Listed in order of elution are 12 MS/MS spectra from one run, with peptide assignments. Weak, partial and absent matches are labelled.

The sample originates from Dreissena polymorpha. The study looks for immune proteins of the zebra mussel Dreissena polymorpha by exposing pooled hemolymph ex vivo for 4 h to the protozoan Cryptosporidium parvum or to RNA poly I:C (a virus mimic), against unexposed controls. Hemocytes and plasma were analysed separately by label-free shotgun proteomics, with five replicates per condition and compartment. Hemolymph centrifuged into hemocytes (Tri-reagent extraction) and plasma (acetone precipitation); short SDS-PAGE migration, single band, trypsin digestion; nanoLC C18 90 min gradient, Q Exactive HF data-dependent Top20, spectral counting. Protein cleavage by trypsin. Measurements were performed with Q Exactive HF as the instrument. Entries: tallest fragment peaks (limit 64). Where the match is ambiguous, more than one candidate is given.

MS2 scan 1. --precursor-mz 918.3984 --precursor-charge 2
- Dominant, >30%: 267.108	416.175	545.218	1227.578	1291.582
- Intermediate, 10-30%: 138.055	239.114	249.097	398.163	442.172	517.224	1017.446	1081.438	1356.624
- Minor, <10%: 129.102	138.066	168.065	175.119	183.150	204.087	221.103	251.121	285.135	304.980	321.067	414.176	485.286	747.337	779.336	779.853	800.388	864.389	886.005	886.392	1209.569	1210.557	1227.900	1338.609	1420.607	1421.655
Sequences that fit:
1. MFHEPIGC(cam)GEQN(deam)M(ox)LR - tentative
2. MFHEPIGC(cam)GEQ(deam)NM(ox)LR - doubtful
3. MFHEPIGC(cam)GEQ(deam)NM(ox)IR - doubtful
Peaks accounted for for the first candidate: y1 175.119; internal HE-CO 239.114; internal HE-H2O 249.097; a2 251.121; internal HE 267.108; internal FH 285.135; b3-H2O 398.163; internal FHE 414.176; b3 416.175; a4 517.224; b4 545.218; y13++ 779.336; y7-CH4SO 800.388; y7 864.389; y9-CH4SO 1017.446; y9 1081.438; y11-CH4SO 1227.578; y11 1291.582; y12-CH4SO 1356.624; y12 1420.607

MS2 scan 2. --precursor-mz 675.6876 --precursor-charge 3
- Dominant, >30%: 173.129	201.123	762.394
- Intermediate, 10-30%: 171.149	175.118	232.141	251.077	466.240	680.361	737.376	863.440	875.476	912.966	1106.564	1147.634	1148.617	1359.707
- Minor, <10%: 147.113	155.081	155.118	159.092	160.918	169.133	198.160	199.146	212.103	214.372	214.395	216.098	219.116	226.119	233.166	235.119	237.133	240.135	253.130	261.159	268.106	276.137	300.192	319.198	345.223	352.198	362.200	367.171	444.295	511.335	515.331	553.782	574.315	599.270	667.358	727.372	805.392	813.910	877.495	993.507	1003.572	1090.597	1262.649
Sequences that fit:
1. SIVVH(ox)NPDGSKLSC(cam)AVIGR - fairly confident
Peaks accounted for: internal VV-CO 171.149; a2 173.129; y1 175.118; internal VV 199.146; b2 201.123; internal NP 212.103; y2 232.141; internal VH(ox) 253.130; internal H(ox)N 268.106; b3 300.192; y3 345.223; internal VVH(ox) 352.198; internal VH(ox)N 367.171; y4 444.295; internal VVH(ox)N 466.240; y5 515.331; y11++ 574.315; y13++ 680.361; y14++ 737.376; y7 762.394; y15-NH3++ 805.392; y15++ 813.910; y16++ 863.440; y8 875.476; y17++ 912.966; y9 1003.572; y10 1090.597; y11 1147.634; y12 1262.649; y13 1359.707

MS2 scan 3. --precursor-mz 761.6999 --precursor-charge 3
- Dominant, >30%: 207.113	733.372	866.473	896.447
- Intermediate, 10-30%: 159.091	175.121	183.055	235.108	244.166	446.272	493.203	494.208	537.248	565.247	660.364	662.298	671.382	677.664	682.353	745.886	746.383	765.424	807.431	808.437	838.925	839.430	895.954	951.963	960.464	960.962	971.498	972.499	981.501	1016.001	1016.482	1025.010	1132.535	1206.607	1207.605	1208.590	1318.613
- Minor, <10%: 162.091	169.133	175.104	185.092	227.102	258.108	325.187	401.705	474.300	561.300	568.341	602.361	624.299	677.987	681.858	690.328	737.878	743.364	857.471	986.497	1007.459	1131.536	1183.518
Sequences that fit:
1. SFQENWQRPEN(deam)TYQSVIR - fairly confident
Peaks accounted for: imm W 159.091; y1 175.121; a2 207.113; internal PE 227.102; b2 235.108; internal QE 258.108; y4 474.300; y5 602.361; y11++ 682.353; y12-NH3++ 737.878; y12++ 746.383; y6 765.424; y13++ 839.430; y7 866.473; y14++ 896.447; y15-H2O++ 951.963; y15++ 960.962; y8 981.501; y16-H2O++ 1016.001; y16-NH3++ 1016.482; y16++ 1025.010; y10 1207.605

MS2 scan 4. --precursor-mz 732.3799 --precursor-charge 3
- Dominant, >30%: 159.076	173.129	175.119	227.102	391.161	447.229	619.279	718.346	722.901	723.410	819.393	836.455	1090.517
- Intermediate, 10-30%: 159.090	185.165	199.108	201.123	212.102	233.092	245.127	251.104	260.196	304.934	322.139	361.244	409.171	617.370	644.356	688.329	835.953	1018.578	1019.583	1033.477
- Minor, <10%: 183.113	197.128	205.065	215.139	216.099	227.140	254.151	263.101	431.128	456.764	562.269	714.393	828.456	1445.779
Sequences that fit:
1. IVKDFLIQM(ox)GDVTVGDGTGGR picked at isotope +1 - fairly confident
Peaks accounted for: y1 175.119; a2 185.165; internal GTG 216.099; y5 447.229; y7 619.279; y8 718.346; y9 819.393; y11 1033.477; y12 1090.517

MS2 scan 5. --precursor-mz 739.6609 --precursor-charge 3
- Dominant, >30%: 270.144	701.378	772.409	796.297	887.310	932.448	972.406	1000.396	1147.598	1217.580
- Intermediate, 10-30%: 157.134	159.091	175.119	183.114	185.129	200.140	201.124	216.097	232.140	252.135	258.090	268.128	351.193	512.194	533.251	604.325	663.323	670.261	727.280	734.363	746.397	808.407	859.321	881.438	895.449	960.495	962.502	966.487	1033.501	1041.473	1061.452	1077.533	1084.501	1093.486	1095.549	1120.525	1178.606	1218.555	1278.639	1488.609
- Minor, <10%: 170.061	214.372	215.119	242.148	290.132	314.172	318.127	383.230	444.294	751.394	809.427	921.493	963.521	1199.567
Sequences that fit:
1. C(pyrocam)RPDGTGC(cam)LPSTC(cam)APC(cam)LVGR - leaning
Peaks accounted for: y1 175.119; internal GTG 216.097; y2 232.140; internal PC(cam) 258.090; y6++ 351.193; y4 444.294; b4 512.194; y5 604.325; b6 670.261; y6 701.378; b7 727.280; y7 772.409; a8 859.321; b8 887.310; y8 932.448; a9 972.406; b9 1000.396; y9 1033.501; y10 1120.525; y11-H2O 1199.567; y11 1217.580

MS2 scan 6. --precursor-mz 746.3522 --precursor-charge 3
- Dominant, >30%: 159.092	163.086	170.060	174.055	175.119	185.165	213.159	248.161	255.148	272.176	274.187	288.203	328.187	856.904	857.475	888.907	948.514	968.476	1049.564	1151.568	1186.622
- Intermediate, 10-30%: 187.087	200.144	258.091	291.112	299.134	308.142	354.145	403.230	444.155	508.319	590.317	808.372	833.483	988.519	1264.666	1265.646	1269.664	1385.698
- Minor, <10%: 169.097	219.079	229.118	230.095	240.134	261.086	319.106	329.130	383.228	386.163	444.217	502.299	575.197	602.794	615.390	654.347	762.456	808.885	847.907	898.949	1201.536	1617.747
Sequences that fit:
1. IVDMPC(cam)ADM(ox)HTDAFLVEVR picked at isotope +2 - fairly confident
Peaks accounted for: y1 175.119; a2 185.165; b2 213.159; y2 274.187; b3 328.187; internal PC(cam)A 329.130; y3 403.230; internal PC(cam)AD 444.155; y4 502.299; y6 762.456; y7 833.483; y15-CH4SO++ 856.904; y15++ 888.907; y8 948.514; y9 1049.564; y10 1186.622; y11-CH4SO 1269.664

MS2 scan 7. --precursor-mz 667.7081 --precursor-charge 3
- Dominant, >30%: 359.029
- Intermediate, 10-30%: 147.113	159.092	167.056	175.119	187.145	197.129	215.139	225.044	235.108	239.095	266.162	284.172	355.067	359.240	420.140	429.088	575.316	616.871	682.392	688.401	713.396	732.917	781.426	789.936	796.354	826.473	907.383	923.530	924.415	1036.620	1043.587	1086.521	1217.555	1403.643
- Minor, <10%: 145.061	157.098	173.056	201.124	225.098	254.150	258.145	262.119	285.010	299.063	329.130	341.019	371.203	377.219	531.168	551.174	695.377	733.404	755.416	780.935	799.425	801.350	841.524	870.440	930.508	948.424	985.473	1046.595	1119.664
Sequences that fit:
1. ELKELSEKLNQLTDAIR picked at isotope +1 - fairly confident
Peaks accounted for: y1 175.119; a2 215.139; y3 359.240; y5 575.316; y6 688.401; b12++ 713.396; b13-NH3++ 755.416; y7-NH3 799.425; y8 930.508; y9 1043.587

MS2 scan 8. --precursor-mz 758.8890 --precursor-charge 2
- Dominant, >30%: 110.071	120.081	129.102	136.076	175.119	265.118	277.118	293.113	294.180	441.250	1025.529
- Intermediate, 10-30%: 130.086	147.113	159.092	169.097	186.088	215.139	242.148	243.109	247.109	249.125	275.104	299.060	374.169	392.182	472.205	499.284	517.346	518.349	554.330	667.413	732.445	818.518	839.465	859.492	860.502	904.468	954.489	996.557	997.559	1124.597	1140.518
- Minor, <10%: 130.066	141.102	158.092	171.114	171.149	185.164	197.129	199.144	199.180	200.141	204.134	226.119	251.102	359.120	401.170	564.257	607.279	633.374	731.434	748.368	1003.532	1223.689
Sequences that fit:
1. EYVVADGDIIFFK picked at isotope +1 - confident
Peaks accounted for: imm F 120.081; y1-H2O 129.102; y1-NH3 130.086; imm Y 136.076; y1 147.113; internal VA 171.114; internal VV-CO 171.149; internal VV 199.144; a2 265.118; b2-H2O 275.104; b2 293.113; y2 294.180; internal ADGD 359.120; b3-H2O 374.169; b3 392.182; y3 441.250; y4 554.330; y5 667.413; y7 839.465; y8 954.489; y9 1025.529; y10 1124.597

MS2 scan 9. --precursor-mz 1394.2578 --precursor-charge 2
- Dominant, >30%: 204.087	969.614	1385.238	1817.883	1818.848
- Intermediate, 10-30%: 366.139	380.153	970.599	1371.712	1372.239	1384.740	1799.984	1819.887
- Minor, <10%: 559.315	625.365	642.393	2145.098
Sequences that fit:
1. NQPSFSGIRPSVTMTVDLTLPVSALR picked at isotope +1 - tentative
Peaks accounted for: y6-NH3 625.365; y6 642.393; y9 969.614; b13 1371.712; p-H2O++ 1384.740; p-NH3++ 1385.238; y17 1799.984; b17 1817.883; b20 2145.098

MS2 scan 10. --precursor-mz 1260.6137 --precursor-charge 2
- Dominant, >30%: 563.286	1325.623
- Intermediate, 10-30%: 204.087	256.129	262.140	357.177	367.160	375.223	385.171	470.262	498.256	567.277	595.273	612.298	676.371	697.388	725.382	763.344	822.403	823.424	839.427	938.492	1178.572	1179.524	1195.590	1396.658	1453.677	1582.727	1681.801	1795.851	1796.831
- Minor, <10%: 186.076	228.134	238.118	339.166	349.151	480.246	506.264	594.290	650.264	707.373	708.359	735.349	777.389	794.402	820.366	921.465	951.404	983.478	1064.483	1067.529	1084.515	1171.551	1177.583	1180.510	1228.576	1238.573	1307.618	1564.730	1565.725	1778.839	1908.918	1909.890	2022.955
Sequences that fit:
1. PGTELNLNVEGAPGSTC(cam)FIGMLDK - confident
Peaks accounted for: a3 228.134; b3-H2O 238.118; b3 256.129; y2 262.140; a4 357.177; b4-H2O 367.160; y3 375.223; b4 385.171; a5 470.262; b5-H2O 480.246; b5 498.256; y4 506.264; y5 563.286; b6-H2O 594.290; b6-NH3 595.273; b6 612.298; internal PGSTC(cam)F 650.264; y6 676.371; a7 697.388; b7-H2O 707.373; b7-NH3 708.359; b7 725.382; b8-NH3 822.403; b8 839.427; b9-NH3 921.465; b9 938.492; y8 983.478; b10 1067.529; y9 1084.515; y10 1171.551; b12-H2O 1177.583; b12-NH3 1178.572; b12 1195.590; y11 1228.576; y12-H2O 1307.618; y12 1325.623; y13 1396.658; y14 1453.677; y15-H2O 1564.730; y15-H2O 13C 1565.725; y15 1582.727; y16 1681.801; y17 1795.851; y18 1908.918; y19 2022.955

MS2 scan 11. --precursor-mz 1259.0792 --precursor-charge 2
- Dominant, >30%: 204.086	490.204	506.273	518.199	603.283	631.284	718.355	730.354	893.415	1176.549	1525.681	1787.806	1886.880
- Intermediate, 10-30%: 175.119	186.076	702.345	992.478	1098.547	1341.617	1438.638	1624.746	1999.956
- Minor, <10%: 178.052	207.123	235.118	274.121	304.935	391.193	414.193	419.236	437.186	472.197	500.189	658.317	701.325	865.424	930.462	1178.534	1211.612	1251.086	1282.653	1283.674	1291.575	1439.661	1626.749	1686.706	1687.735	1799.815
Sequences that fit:
1. EN(-nh3)GPHLVYVSFDGC(cam)QIPDSPFR - leaning
Peaks accounted for: y1 175.119; internal PH-CO 207.123; internal PH 235.118; y3 419.236; a5 490.204; b5-H2O 500.189; y4 506.273; b5 518.199; y5-H2O 603.283; b6 631.284; y6-NH3 701.325; y6 718.355; b7 730.354; a8 865.424; b8 893.415; b9 992.478; y10 1176.549; y11 1291.575; b12 1341.617; y12 1438.638; y13 1525.681; y14 1624.746; b15 1686.706; y15 1787.806; b16 1799.815; y16 1886.880; y17 1999.956

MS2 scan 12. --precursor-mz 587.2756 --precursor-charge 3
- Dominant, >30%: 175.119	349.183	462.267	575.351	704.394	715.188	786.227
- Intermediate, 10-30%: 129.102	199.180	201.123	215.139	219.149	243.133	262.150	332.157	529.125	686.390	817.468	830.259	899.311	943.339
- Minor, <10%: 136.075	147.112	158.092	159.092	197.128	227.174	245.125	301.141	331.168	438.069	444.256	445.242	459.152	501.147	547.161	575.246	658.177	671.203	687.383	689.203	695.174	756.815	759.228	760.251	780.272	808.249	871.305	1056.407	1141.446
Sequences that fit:
1. FVGTDEGALIEILSSR with an iron(III) ion in place of three protons (+52.911 Da); the site is not settled - fairly confident
Peaks accounted for: y1-NH3 158.092; y1 175.119; internal LI-CO 199.180; internal LS 201.123; internal IE-CO 215.139; a2 219.149; internal LI 227.174; internal IE 243.133; y2-NH3 245.125; y2 262.150; y3-H2O 331.168; y3-NH3 332.157; y3 349.183; y4-H2O 444.256; y4-NH3 445.242; y4 462.267; y5 575.351; y6-H2O 686.390; y6 704.394; b7 759.228; y7 817.468; b8 830.259; b9 943.339; b10 1056.407